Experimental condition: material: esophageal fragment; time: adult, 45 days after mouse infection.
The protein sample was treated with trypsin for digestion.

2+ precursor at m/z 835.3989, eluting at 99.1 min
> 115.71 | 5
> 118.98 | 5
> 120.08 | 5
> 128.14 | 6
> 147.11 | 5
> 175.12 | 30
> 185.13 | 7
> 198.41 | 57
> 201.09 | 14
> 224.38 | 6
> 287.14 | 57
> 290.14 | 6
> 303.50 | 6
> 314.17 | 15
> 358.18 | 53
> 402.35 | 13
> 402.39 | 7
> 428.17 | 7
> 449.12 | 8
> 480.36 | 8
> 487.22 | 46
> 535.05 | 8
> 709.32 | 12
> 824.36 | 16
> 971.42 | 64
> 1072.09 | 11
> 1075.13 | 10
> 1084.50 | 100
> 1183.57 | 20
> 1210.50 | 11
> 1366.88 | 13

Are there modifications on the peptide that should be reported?
Yes, the peptide bears acetylation on the N-terminus.

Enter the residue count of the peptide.
Residues: 14.

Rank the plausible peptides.
(ac)-MIAEVLFDNSFADR, very strong

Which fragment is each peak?
m/z 1084.50: y_9
m/z 971.42: y_8
m/z 287.14: b_2
m/z 358.18: b_3
m/z 487.22: b_4
m/z 175.12: y_1
m/z 1183.57: y_10
m/z 824.36: y_7
m/z 314.17: int IAE
m/z 201.09: int AE
m/z 709.32: y_6
m/z 185.13: int IA
m/z 290.14: y_2
m/z 120.08: immonium F

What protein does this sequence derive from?
Protein odr-4 homolog (A0A3Q0KF91), residues 1 to 14.

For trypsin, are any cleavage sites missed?
No missed cleavages.

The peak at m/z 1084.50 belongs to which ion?
You are looking at y_9 at m/z 1084.50, which corresponds to the last 9 residues (LFDNSFADR), charge 1+.